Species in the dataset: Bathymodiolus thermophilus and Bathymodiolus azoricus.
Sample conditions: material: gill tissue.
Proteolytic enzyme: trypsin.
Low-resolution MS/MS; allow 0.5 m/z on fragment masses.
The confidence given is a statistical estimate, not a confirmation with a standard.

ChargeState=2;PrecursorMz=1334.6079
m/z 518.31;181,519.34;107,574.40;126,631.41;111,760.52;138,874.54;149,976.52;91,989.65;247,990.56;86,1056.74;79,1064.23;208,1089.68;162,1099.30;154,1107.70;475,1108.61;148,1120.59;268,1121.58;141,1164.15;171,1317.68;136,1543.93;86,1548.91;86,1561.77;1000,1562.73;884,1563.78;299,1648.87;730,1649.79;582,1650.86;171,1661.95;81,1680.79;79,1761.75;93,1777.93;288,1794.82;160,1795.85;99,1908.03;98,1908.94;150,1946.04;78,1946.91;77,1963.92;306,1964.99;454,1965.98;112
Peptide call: IEVISYGEESPQSEMDNEIGWQK
ID confidence: 99%
Modified residues: none
Chemical formula: C115H174N28O43S
Matched intensity: 80%
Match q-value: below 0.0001
Residues whose order the peaks leave open: I1-V3, I4-S5, G7-E8, P11-E14, G20-K23
Fragment ions:
m/z 518.31;181 "y4",519.34;107 "unknown",574.40;126 "unknown",631.41;111 "y5",760.52;138 "y6",874.54;149 "y7",976.52;91 "unknown",989.65;247 "y8",990.56;86 "y8 isotope",1056.74;79 "unknown",1064.23;208 "y18 2+",1089.68;162 "b10-H2O",1099.30;154 "unknown",1107.70;475 "b10 or y19 2+",1108.61;148 "unknown",1120.59;268 "y9",1121.58;141 "y9 isotope",1164.15;171 "y20 2+",1317.68;136 "unknown",1543.93;86 "unknown",1548.91;86 "b14",1561.77;1000 "y13",1562.73;884 "y13 isotope",1563.78;299 "unknown",1648.87;730 "y14",1649.79;582 "y14 isotope",1650.86;171 "unknown",1661.95;81 "b15-H2O",1680.79;79 "unknown",1761.75;93 "unknown",1777.93;288 "y15",1794.82;160 "b16",1795.85;99 "b16 isotope",1908.03;98 "unknown",1908.94;150 "b17",1946.04;78 "y17-H2O",1946.91;77 "unknown",1963.92;306 "y17",1964.99;454 "y17 isotope",1965.98;112 "unknown"